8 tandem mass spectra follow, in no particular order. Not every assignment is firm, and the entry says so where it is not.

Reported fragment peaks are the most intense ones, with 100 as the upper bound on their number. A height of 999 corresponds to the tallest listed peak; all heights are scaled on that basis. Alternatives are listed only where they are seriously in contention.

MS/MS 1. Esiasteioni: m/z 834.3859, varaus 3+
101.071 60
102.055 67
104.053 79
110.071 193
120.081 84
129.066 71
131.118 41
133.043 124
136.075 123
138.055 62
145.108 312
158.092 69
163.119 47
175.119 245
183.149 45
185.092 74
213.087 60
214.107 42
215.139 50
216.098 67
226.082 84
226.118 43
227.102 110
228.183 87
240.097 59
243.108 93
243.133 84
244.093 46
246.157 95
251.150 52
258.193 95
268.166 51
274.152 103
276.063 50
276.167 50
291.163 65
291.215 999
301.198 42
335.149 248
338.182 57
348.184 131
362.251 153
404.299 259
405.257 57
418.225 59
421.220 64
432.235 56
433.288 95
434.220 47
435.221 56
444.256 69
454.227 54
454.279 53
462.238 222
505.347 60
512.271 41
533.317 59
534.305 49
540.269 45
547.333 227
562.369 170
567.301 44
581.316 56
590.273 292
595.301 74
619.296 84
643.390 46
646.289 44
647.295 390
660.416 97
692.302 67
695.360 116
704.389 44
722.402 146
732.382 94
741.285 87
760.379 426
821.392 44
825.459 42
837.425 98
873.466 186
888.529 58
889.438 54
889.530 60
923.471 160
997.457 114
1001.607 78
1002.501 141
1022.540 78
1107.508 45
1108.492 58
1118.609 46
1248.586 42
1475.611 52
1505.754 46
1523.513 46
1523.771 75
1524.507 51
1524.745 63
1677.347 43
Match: [iTRAQ4plex]-IC[Carbamidomethyl]GN[Deamidated]GILEMNEQC[Carbamidomethyl]DC[Carbamidomethyl]GTLK[iTRAQ4plex]
Conf.: 0.98
Also possible: none
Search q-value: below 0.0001
Fragment matches: 101.07 is Imm-Q, 102.06 is Imm-E, 104.05 is Imm-M, 133.04 is Imm-C(cam), 145.11 is tag ion, 258.19 is b1, 291.22 is y1, 404.30 is y2, 418.23 is b2, 505.35 is y3, 562.37 is y4, 590.27 is b4, 619.30 is a5, 647.30 is b5, 704.39 is y5-H2O, 722.40 is y5, 732.38 is a6, 760.38 is b6, 837.43 is y6, 873.47 is b7, 997.46 is y7, 1002.50 is b8, 1107.51 is y8-H2O, 1108.49 is y8-NH3

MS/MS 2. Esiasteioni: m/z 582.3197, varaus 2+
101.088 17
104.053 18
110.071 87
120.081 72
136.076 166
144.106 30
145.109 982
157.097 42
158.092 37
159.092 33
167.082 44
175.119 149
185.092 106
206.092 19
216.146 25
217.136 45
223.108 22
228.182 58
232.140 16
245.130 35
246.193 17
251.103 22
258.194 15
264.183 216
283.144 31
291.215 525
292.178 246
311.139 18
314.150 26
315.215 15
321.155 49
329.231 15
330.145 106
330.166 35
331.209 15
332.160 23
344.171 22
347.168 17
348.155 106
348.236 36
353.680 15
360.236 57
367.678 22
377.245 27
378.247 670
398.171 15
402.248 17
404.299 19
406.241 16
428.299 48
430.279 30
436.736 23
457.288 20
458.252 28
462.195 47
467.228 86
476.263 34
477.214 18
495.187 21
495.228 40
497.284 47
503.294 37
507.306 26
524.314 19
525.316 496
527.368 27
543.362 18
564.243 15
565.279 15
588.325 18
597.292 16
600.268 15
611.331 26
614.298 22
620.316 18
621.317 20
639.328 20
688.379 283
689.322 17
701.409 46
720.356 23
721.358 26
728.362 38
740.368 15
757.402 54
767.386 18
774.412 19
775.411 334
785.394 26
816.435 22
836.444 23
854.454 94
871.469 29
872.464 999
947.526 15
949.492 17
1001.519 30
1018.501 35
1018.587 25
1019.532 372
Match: [iTRAQ4plex]-FPSYFSK[iTRAQ4plex]
Conf.: 0.99
Also possible: none
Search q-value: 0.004
Fragment matches: 120.08 is Imm-F, 136.08 is Imm-Y, 145.11 is tag ion, 157.10 is int PS-CO, 167.08 is int PS-H2O, 185.09 is int PS, 223.11 is int SY-CO, 251.10 is int SY, 264.18 is a1, 283.14 is int YF-CO, 291.22 is y1, 292.18 is b1, 311.14 is int YF, 330.15 is int PSY-H2O, 348.16 is int PSY, 360.24 is y2-H2O, 378.25 is y2, 398.17 is int SYF, 436.74 is y6++, 458.25 is b3-H2O, 476.26 is b3, 495.23 is int PSYF, 507.31 is y3-H2O, 525.32 is y3, 611.33 is a4, 621.32 is b4-H2O, 639.33 is b4, 688.38 is y4, 757.40 is y5-H2O, 775.41 is y5, 854.45 is y6-H2O, 872.46 is y6

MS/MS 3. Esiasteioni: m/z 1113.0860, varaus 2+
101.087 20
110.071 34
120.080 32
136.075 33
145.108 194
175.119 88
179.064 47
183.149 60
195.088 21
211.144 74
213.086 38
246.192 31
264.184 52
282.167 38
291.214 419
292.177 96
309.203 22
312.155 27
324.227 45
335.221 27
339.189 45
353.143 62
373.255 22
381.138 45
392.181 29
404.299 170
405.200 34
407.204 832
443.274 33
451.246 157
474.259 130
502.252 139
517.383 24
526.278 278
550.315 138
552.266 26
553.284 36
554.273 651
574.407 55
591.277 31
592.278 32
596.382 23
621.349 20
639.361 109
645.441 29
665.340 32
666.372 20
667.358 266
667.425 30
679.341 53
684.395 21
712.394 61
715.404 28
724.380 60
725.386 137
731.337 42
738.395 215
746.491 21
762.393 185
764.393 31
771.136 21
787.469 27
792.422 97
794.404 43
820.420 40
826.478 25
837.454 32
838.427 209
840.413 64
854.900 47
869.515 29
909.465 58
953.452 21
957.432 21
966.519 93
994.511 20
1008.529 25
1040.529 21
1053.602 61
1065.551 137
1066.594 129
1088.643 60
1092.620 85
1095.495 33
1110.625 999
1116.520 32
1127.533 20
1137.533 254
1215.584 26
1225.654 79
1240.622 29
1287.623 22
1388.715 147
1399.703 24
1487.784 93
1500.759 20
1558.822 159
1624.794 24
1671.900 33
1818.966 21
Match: [iTRAQ4plex]-FDFIAVYDGPSTTAGLLK[iTRAQ4plex] + a sodium ion in place of a proton (+21.982 Da) (site open)
Conf.: 0.90
Also possible: none
Fragment matches: 120.08 is Imm-F, 136.08 is Imm-Y, 145.11 is tag ion, 264.18 is a1, 291.21 is y1, 292.18 is b1, 404.30 is y2, 407.20 is b2, 517.38 is y3, 526.28 is a3, 554.27 is b3, 574.41 is y4, 639.36 is a4, 645.44 is y5, 667.36 is b4, 738.40 is b5, 746.49 is y6, 837.45 is b6, 1088.64 is y10, 1137.53 is b8, 1225.65 is y11, 1388.72 is y12, 1487.78 is y13, 1558.82 is y14, 1671.90 is y15, 1818.97 is y16

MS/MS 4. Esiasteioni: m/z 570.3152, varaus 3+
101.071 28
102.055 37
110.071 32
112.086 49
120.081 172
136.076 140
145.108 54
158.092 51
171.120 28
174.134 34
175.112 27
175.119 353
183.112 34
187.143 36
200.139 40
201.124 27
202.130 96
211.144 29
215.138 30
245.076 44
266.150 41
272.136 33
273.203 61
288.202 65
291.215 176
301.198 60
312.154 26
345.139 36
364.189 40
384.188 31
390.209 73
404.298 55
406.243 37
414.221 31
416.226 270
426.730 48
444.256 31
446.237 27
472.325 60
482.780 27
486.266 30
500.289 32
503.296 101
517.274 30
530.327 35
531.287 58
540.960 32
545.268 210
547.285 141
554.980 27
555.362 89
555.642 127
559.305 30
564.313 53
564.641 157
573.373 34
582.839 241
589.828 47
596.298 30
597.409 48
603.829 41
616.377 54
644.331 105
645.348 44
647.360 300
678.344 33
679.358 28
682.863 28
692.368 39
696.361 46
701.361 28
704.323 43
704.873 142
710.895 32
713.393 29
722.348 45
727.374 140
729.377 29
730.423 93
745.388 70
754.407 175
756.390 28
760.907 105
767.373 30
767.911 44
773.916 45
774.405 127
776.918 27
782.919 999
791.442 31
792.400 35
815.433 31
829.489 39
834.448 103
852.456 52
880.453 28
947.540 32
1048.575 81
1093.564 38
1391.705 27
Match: unidentified

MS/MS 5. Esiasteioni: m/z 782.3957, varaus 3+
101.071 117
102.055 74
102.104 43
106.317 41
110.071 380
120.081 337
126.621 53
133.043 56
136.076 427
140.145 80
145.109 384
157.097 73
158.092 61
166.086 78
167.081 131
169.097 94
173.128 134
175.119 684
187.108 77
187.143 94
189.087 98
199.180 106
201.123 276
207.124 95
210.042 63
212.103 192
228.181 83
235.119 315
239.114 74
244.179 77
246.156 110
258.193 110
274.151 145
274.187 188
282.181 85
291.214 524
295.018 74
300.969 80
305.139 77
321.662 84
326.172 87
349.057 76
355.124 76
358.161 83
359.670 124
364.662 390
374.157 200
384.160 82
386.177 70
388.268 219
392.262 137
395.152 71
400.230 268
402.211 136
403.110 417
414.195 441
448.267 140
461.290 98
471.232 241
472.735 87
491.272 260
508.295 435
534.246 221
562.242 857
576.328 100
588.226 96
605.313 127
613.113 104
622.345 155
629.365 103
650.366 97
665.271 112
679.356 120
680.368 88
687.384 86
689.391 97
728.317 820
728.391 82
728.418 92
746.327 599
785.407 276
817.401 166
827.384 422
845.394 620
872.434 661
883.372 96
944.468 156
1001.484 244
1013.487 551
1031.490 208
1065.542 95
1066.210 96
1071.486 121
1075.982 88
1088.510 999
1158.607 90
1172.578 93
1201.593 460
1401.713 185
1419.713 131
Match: [iTRAQ4plex]-EQC[Carbamidomethyl]PSVVSLLSESYNPHVR
Conf.: 0.99
Also possible: none
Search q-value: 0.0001
Fragment matches: 101.07 is Imm-Q, 102.06 is Imm-E, 110.07 is Imm-H, 133.04 is Imm-C(cam), 136.08 is Imm-Y, 145.11 is tag ion, 158.09 is y1-NH3, 169.10 is int SV-H2O, 173.13 is int SL-CO, 175.12 is y1, 187.11 is int SV, 201.12 is int SL, 207.12 is int PH-CO, 212.10 is int NP, 235.12 is int PH, 246.16 is a1, 274.15 is b1, 274.19 is y2, 402.21 is b2, 491.27 is y4-NH3, 508.30 is y4, 534.25 is a3, 562.24 is b3, 605.31 is y5-NH3, 622.35 is y5, 728.32 is b5-H2O, 746.33 is b5, 785.41 is y6, 817.40 is a6, 827.38 is b6-H2O, 845.39 is b6, 872.43 is y7, 944.47 is b7, 1001.48 is y8, 1013.49 is b8-H2O, 1031.49 is b8, 1071.49 is y9-NH3, 1088.51 is y9, 1201.59 is y10, 1401.71 is y12

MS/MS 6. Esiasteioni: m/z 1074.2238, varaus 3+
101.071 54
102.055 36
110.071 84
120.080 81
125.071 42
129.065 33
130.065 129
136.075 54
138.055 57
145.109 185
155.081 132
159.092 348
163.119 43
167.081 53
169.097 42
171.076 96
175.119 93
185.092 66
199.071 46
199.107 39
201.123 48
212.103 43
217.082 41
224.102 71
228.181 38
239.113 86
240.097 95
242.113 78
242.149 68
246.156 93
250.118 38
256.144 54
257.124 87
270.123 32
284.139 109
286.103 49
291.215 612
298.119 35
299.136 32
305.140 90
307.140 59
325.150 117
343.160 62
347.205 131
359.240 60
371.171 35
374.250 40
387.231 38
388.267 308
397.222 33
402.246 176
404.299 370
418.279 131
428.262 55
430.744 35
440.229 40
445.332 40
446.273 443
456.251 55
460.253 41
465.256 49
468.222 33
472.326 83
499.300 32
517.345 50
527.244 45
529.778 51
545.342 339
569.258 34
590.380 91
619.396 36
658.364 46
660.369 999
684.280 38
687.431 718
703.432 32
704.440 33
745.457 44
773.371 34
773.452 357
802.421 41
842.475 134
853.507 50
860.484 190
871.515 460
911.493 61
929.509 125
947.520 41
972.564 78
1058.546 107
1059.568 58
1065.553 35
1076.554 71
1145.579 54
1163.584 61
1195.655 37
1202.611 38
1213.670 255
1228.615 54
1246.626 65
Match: [iTRAQ4plex]-TTVVDLSSESTLQQWSTPGSTPSPWLK[iTRAQ4plex]
Conf.: 0.99
Also possible: none
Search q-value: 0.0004
Fragment matches: 101.07 is Imm-Q, 102.06 is Imm-E, 145.11 is tag ion, 155.08 is int PG, 159.09 is Imm-W, 167.08 is int PS-H2O, 185.09 is int PS, 199.07 is int SE-H2O, 199.11 is int TP, 201.12 is int TV, 217.08 is int SE, 224.10 is int PGS-H2O, 242.11 is int PGS, 242.15 is int LQ, 246.16 is b1, 256.14 is int PW-CO, 257.12 is int QQ, 284.14 is int PW, 291.22 is y1, 343.16 is int STPG, 347.21 is b2, 371.17 is int SPW, 397.22 is int PWL, 404.30 is y2, 418.28 is a3, 428.26 is b3-H2O, 446.27 is b3, 468.22 is int PSPW, 517.35 is a4, 527.24 is int PGSTPS, 545.34 is b4, 590.38 is y3, 660.37 is b5, 687.43 is y4, 745.46 is a6, 773.45 is b6, 842.48 is b7-H2O, 853.51 is y6-H2O, 860.48 is b7, 871.52 is y6, 929.51 is b8-H2O, 947.52 is b8, 972.56 is y7, 1058.55 is b9-H2O, 1076.55 is b9, 1145.58 is b10-H2O, 1163.58 is b10, 1195.66 is y10-H2O, 1213.67 is y10, 1246.63 is b11-H2O

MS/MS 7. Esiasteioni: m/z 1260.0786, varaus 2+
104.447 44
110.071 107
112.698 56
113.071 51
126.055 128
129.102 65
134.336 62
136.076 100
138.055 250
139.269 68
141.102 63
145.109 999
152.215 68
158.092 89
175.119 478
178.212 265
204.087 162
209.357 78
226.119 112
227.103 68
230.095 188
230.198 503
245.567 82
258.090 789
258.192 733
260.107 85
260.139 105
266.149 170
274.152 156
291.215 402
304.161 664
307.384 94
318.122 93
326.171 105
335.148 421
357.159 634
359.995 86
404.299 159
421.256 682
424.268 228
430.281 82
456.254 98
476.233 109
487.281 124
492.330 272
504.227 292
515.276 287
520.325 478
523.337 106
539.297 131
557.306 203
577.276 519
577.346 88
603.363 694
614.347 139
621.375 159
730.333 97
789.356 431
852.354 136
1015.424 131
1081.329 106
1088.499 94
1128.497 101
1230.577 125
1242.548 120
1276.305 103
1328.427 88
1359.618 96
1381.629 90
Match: [iTRAQ4plex]-LPC[Carbamidomethyl]VFIC[Carbamidomethyl]ENNLYGMGTSN[Deamidated]ER
Conf.: 0.85
Also possible: none
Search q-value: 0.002
Fragment matches: 136.08 is Imm-Y, 145.11 is tag ion, 158.09 is y1-NH3, 175.12 is y1, 230.20 is a1, 258.19 is b1, 304.16 is y2, 357.16 is int PC[Carbamidomethyl]V, 487.28 is a3, 504.23 is int PC[Carbamidomethyl]VF, 515.28 is b3, 614.35 is b4, 852.35 is y8, 1015.42 is y9, 1128.50 is y10, 1242.55 is y11

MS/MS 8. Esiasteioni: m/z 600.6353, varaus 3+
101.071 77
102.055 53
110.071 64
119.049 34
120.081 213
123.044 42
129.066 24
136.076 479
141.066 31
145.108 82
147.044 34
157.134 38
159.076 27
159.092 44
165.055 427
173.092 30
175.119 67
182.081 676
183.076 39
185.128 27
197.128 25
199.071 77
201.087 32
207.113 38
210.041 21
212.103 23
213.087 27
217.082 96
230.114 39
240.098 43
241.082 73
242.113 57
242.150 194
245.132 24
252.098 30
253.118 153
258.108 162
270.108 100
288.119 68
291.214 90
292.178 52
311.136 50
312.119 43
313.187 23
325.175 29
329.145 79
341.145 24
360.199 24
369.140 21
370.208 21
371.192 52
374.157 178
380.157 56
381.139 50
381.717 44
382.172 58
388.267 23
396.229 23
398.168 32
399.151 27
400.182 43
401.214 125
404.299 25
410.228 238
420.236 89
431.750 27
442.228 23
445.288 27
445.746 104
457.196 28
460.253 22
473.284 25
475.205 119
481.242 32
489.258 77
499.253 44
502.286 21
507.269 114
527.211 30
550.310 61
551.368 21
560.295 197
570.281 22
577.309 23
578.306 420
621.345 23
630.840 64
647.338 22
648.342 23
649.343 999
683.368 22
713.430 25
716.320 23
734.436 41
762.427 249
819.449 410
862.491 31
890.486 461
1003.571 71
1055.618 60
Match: [iTRAQ4plex]-FQSAAIGALQEASEAY
Conf.: 0.99
Also possible: none
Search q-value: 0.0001
Fragment matches: 101.07 is Imm-Q, 102.06 is Imm-E, 120.08 is Imm-F, 129.07 is int GA, 136.08 is Imm-Y, 141.07 is int SA-H2O, 145.11 is tag ion, 157.13 is int AI-CO, 159.08 is int SA, 173.09 is int EA-CO, 182.08 is y1, 183.08 is int EA-H2O, 185.13 is int AI, 199.07 is int SE-H2O, 201.09 is int EA, 212.10 is int SAA-H2O, 217.08 is int SE, 230.11 is int SAA, 240.10 is int QE-H2O, 242.15 is int LQ, 253.12 is y2, 258.11 is int QE, 270.11 is int EAS-H2O, 288.12 is int EAS, 292.18 is b1, 311.14 is int QEA-H2O, 313.19 is int ALQ, 329.15 is int QEA, 370.21 is int GALQ, 371.19 is int LQE, 420.24 is b2, 442.23 is int ALQE, 489.26 is b3-H2O, 507.27 is b3, 550.31 is a4, 560.30 is b4-H2O, 578.31 is b4, 621.35 is a5, 649.34 is b5, 734.44 is a6, 762.43 is b6, 819.45 is b7, 862.49 is a8, 890.49 is b8, 1003.57 is b9

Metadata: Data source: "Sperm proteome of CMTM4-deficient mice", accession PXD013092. The sample analysed here came from Mus musculus. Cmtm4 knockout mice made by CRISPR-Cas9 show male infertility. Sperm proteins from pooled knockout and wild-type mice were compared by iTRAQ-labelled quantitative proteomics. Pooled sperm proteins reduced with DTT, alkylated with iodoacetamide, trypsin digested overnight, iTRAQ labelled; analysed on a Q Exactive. Recorded for this sample: material: sperm; itraq mix: Cmtm4 knockout and wild type. Enzyme: trypsin. Acquired on Q Exactive.